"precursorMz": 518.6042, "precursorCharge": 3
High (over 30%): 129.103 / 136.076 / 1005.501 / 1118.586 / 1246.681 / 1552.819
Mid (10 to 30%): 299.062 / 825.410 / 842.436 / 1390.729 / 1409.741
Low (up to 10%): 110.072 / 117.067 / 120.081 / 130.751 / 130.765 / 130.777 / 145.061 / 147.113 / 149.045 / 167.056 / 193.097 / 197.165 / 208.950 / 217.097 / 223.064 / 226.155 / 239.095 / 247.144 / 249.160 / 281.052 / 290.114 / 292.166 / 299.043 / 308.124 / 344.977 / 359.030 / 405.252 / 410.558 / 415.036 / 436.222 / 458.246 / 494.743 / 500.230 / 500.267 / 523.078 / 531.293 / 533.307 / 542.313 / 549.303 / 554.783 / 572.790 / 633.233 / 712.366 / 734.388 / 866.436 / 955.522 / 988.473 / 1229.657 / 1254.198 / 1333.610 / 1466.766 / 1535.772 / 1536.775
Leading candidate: SGYKIYPGHGRRY
P(correct): 99%
Modifications: none
Chemical formula: C71H104N22O18
Monoisotopic mass: 1552.7899 Da
Error: +0.6 ppm
Intensity explained: 48%
Bonds covered: 7 of 12
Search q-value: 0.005
Protein: Large ribosomal subunit protein eL24 (RPL24, P83731)
Residues: 9-21
Protein's organism: Homo sapiens
Neutral mass: 1552.791 Da
Ion assignments: {"y9": 1118.586, "immonium Y": 136.076, "y10": 1246.681, "y8": 1005.501, "y7": 842.436, "y11": 1409.741, "y7-NH3": 825.410, "internal-YK": 292.166, "immonium H": 110.072, "b5": 549.303, "y10-NH3": 1229.657, "b2": 145.061, "a2": 117.067, "y12": 1466.766, "b4": 436.222, "y8-NH3^2": 494.743, "b3": 308.124, "y8-NH3": 988.473, "b8": 866.436, "b5-H2O": 531.293, "internal-YKI": 405.252, "b6": 712.366, "b3-H2O": 290.114}

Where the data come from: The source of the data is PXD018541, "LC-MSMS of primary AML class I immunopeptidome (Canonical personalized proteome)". The sample originates from Homo sapiens. The study sought tumor-specific antigens for an anti-leukemia vaccine by deep profiling of MHC class I-presented peptides from primary acute myeloid leukemia samples of 19 patients. Immunopeptidomes were searched against personalized canonical proteomes derived from each patient's RNA sequencing. One patient sample was expanded as a xenograft tumor in immunodeficient mice. Recorded for this sample: material: leukemic blasts; clinical group: acute myeloid leukemia; extract: MHC class I peptides. The peptides were analyzed without enzymatic digestion. Measurements were performed with Q Exactive HF as the instrument.